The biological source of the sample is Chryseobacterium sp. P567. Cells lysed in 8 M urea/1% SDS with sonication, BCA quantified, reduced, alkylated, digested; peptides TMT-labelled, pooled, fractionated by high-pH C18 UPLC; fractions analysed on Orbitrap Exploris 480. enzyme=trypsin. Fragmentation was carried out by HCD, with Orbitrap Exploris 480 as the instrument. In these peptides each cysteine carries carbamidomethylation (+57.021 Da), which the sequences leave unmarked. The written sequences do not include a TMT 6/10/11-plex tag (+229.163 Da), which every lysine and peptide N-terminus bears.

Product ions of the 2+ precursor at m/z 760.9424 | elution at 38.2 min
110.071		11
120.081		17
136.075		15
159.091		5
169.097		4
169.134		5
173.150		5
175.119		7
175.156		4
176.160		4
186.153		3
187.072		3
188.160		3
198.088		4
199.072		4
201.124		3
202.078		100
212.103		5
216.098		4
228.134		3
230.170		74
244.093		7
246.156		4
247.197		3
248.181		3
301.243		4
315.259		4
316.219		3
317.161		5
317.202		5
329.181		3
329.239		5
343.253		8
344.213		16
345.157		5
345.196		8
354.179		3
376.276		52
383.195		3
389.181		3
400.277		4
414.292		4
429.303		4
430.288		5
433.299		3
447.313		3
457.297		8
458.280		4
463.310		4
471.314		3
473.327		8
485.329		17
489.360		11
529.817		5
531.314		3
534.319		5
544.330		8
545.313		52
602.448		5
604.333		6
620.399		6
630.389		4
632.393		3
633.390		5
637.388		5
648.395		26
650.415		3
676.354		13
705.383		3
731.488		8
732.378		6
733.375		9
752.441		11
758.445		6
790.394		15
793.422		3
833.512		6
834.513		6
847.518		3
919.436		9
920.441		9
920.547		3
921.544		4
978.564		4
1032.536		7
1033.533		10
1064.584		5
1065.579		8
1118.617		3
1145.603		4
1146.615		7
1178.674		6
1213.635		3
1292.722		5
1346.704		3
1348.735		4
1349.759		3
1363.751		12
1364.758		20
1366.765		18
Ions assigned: 376.28 [y1], 489.36 [y2], 602.45 [y3], 731.49 [y4], 1064.58 [y7], 344.21 [b1], 457.30 [b2], 544.33 [b3], 790.39 [b5], 919.44 [b6], 1145.60 [b8], 316.22 [a1], 429.30 [a2], 230.17 [cleaved tag], 920.44 [b6 M+1]
Possible peptides:
- NLSMDELLK	0.99
Modifications: only the fixed ones; Chemical formula: C61[13C]8H119N13[15N]2O20S; Theoretical neutral mass: 1519.8686 Da; Mass error: +1.1 ppm; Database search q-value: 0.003; Observed mass: 1519.870 Da